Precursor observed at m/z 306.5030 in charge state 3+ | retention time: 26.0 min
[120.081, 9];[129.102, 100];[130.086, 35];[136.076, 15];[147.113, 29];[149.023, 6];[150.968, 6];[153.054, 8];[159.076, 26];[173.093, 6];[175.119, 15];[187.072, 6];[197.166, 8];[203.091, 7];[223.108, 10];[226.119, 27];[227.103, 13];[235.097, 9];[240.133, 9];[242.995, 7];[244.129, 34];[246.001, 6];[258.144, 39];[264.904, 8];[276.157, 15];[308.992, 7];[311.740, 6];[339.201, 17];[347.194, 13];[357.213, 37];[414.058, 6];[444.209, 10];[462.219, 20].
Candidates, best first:
1. KDIVDAEK (almost certain)
Calculated monoisotopic mass: 916.4866 Da
Backbone bonds with an ion: 6 of 7
Protein: chitinase (NFIA_070090, A1D7Z4)
Location: 391-398
Precursor neutral mass: 916.487 Da
Residues whose order the peaks leave open: K1-D2
Assignments: [(147.113, "y1"), (276.157, "y2"), (347.194, "y3"), (462.219, "y4"), (244.129, "b2"), (357.213, "b3"), (129.102, "y1-H2O"), (130.086, "y1-NH3"), (258.144, "y2-H2O"), (444.209, "y4-H2O"), (226.119, "b2-H2O"), (227.103, "b2-NH3"), (339.201, "b3-H2O"), (159.076, "int DA-CO"), (187.072, "int DA")]

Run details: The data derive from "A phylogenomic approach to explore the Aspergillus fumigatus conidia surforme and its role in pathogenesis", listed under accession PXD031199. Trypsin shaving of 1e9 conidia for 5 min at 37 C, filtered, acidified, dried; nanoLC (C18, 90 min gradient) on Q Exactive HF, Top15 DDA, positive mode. Sample conditions: material: conidial surface peptides (trypsin shaving); medium: potato dextrose agar. Protease used: trypsin. Spectra from Q Exactive HF.